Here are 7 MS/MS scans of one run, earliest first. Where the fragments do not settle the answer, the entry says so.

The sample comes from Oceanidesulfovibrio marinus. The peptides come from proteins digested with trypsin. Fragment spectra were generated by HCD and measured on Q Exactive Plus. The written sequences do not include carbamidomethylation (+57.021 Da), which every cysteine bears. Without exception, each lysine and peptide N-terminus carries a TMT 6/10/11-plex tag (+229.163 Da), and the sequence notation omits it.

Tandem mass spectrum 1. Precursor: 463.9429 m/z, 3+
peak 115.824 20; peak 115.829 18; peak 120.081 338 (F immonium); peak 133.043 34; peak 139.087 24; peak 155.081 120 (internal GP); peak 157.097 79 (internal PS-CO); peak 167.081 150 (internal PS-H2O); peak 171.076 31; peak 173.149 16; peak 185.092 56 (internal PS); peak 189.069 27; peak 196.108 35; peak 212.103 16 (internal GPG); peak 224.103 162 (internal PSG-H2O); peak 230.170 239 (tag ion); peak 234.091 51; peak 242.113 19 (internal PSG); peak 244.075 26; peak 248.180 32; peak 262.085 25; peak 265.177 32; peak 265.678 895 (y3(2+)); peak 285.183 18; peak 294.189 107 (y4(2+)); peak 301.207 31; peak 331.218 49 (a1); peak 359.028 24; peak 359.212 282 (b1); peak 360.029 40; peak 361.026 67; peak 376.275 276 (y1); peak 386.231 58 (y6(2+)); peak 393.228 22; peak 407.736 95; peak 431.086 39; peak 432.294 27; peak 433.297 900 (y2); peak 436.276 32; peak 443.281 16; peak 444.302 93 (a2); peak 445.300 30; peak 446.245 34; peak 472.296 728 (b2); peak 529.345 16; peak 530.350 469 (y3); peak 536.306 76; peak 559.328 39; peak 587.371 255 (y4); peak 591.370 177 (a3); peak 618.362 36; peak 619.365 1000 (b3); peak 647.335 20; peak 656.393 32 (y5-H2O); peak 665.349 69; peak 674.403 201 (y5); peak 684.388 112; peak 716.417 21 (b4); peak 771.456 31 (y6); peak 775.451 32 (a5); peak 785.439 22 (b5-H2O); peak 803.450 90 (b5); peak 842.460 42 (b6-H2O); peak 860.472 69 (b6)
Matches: {"ELFPSGPGK": "secure, 99%"}
Mods: only the fixed ones
Matched intensity: 85%

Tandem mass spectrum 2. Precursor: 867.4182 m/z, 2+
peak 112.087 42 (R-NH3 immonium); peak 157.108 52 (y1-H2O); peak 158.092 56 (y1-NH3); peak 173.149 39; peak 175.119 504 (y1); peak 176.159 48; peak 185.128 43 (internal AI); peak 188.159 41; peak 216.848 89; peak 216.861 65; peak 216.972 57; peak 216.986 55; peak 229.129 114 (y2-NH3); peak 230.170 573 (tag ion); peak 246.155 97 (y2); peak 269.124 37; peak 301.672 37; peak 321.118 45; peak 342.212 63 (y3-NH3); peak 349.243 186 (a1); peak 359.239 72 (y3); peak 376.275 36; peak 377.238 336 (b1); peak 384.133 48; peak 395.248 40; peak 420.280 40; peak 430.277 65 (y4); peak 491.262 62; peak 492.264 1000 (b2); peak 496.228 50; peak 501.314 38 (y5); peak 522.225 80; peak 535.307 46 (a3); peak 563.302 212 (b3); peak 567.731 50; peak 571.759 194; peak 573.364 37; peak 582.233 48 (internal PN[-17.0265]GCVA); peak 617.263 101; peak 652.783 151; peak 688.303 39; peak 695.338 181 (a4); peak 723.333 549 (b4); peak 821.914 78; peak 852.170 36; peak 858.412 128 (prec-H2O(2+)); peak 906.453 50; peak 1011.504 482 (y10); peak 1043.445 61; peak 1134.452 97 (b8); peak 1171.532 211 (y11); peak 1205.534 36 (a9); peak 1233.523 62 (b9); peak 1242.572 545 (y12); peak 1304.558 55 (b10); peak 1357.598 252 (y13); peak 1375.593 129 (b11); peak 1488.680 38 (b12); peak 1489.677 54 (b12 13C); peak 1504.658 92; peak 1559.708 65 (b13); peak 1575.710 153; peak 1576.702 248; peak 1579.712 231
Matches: {"FDACPN[-17.0265]GCVAAIAR": "favoured, 70%"}

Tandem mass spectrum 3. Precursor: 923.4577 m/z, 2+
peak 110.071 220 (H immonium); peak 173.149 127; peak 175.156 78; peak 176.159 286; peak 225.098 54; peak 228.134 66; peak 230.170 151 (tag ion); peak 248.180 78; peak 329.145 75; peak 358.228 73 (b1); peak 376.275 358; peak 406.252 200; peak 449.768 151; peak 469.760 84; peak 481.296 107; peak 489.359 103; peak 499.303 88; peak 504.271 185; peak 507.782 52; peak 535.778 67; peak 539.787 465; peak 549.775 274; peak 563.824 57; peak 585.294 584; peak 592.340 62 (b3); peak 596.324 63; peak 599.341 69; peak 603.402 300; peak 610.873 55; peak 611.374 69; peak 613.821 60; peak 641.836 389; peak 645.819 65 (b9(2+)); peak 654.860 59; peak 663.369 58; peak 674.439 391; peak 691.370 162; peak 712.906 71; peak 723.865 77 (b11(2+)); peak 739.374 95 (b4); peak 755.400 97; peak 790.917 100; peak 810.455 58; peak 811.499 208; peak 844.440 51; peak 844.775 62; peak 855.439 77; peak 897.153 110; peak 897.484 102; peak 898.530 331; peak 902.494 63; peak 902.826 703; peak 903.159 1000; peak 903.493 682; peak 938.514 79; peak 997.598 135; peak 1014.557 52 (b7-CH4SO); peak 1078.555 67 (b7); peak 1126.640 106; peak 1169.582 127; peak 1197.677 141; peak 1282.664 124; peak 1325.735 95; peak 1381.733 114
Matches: {"QPHM[+15.9949]PIEPDVGFAY": "outside chance, 35%"}

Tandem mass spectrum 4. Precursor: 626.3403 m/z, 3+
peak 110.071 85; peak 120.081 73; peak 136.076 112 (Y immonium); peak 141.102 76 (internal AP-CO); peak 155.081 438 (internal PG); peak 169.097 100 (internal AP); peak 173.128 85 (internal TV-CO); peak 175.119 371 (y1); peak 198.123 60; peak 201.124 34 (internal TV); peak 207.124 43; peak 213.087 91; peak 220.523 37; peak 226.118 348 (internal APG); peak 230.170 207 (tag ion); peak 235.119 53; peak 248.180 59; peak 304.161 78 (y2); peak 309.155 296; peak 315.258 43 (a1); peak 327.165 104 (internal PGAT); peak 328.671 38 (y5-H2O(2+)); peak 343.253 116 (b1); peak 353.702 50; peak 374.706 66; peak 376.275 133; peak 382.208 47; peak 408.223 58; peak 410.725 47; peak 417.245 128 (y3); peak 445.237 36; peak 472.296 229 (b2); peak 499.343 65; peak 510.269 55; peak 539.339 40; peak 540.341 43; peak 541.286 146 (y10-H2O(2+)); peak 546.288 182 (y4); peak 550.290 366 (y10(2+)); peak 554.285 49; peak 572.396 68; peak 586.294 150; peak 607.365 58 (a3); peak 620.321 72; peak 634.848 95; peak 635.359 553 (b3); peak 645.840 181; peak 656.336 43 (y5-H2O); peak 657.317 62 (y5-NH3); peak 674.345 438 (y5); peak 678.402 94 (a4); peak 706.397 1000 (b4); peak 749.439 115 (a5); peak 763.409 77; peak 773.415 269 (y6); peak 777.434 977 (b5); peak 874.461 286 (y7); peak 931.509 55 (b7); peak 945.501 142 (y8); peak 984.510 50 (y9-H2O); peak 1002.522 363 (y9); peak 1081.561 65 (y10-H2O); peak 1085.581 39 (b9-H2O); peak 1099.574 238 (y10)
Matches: {"LEYAAPGATVQELER picked at isotope +1": "secure, 99%"}
Mods: only the fixed ones
Matched intensity: 79%

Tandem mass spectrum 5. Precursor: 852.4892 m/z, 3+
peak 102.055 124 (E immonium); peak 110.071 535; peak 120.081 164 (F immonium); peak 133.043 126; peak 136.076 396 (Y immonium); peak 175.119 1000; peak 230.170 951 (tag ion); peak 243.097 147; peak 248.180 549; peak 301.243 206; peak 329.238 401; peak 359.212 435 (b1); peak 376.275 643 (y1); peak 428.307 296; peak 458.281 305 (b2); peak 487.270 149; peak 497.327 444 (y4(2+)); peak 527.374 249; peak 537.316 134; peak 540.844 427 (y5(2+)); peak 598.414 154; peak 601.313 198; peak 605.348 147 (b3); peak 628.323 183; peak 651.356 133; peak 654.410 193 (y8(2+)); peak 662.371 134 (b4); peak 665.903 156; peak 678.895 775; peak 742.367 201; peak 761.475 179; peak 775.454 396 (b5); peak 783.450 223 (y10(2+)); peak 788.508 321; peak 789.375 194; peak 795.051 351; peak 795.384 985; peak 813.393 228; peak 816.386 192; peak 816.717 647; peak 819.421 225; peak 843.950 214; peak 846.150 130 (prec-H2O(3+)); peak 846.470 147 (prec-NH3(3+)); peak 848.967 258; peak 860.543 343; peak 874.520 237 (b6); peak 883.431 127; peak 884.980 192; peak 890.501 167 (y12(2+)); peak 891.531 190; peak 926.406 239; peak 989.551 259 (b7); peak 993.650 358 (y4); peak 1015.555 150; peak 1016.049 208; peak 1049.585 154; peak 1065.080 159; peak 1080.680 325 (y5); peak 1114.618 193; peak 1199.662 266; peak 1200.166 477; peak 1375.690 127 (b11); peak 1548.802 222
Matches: {"EVFGIVDEEGAVSPYKK picked at isotope +1": "secure, 99%"}
Mods: only the fixed ones
Matched intensity: 35%

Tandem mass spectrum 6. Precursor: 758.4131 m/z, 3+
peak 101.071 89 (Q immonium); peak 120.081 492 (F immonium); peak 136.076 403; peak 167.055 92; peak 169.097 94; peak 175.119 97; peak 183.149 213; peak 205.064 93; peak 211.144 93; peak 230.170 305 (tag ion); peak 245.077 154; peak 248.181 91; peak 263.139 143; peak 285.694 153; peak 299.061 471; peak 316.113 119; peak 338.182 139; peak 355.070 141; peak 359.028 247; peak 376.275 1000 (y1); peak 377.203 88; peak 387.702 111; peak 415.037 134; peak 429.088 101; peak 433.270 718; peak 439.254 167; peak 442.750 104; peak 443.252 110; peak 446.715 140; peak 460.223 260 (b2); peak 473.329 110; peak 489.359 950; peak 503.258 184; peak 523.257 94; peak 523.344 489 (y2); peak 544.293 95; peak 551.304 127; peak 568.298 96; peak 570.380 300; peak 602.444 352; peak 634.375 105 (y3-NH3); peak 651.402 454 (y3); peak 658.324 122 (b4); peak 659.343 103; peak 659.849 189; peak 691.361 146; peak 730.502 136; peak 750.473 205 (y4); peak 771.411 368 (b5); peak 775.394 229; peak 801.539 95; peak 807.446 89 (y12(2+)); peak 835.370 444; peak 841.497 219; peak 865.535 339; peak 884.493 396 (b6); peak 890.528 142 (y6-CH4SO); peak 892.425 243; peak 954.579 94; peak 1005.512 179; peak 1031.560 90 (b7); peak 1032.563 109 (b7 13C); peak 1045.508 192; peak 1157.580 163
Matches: {"DDPTLLFTNAGM[+15.9949]VQFK picked at isotope +2": "secure, 99%"}
Mods: oxidation on M12
Matched intensity: 33%

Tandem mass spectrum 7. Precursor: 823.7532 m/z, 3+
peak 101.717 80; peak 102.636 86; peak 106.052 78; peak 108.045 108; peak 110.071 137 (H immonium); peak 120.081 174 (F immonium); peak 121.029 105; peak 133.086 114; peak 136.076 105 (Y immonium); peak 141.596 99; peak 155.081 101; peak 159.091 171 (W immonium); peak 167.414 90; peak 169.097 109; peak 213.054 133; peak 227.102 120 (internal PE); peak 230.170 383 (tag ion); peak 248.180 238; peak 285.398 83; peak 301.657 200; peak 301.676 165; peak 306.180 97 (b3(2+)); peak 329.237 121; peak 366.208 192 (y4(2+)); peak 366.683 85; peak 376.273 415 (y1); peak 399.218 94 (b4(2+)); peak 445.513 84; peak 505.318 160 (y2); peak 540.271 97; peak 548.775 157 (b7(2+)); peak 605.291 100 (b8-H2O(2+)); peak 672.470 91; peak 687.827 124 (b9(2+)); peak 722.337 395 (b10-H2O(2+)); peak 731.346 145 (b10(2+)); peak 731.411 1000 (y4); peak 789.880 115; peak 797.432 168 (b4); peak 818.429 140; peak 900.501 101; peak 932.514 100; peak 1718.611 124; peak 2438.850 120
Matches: {"MLHWPDSMFSYIPEEK picked at isotope +1": "secure, 99%"}
Mods: only the fixed ones
Matched intensity: 58%